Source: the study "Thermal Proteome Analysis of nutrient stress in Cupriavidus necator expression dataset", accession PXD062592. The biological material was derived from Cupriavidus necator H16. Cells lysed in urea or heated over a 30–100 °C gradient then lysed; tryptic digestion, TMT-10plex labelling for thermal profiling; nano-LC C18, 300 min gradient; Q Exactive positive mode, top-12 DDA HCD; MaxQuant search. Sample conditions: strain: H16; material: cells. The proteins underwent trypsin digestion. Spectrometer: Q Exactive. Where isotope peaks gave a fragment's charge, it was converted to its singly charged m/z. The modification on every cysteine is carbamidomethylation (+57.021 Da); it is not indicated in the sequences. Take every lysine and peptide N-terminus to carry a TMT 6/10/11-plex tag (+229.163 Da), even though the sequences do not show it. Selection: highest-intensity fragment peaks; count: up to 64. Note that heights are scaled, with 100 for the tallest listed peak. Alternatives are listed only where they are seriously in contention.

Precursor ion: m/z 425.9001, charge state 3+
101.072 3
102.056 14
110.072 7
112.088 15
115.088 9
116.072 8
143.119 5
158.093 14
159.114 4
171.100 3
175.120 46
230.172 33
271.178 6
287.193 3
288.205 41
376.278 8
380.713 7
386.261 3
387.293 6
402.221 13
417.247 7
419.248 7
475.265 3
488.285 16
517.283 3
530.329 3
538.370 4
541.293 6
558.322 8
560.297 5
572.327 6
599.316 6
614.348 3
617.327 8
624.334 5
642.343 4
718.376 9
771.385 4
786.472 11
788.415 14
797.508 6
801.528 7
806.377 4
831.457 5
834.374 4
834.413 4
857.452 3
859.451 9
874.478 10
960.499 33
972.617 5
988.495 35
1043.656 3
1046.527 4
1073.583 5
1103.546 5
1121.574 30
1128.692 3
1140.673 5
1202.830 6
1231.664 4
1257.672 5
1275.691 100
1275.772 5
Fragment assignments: {"Imm-E": 102.056, "Imm-R-17": 112.088, "y1-17": 158.093, "y1": 175.120, "tag ion": 230.172, "y2-17": 271.178, "b1": 287.193, "y2": 288.205, "b2": 402.221, "y3": 417.247, "y4": 488.285, "a3": 530.329, "b3-17": 541.293, "b3": 558.322, "y5-18": 599.316, "y5": 617.327, "b4-17": 642.343, "y6": 718.376, "b5-17": 771.385, "b5": 788.415, "a6": 831.457, "y7-17": 857.452, "b6": 859.451, "y7": 874.478, "a7": 960.499, "b7": 988.495, "prec": 1275.691}
Peptide: GDRTEAELR, probability 99%
Formula: C49[13C]4H91N16[15N]O19 | Calculated mass: 1274.6782 Da | Mass error: +0.2 ppm | Share of listed intensity explained: 68% | Bonds covered: 8 of 8 | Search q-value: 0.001 | From protein: 5-methyltetrahydropteroyltriglutamate--homocysteine methyltransferase (metE, Q0K0V6) | Precursor neutral mass: 1274.678 Da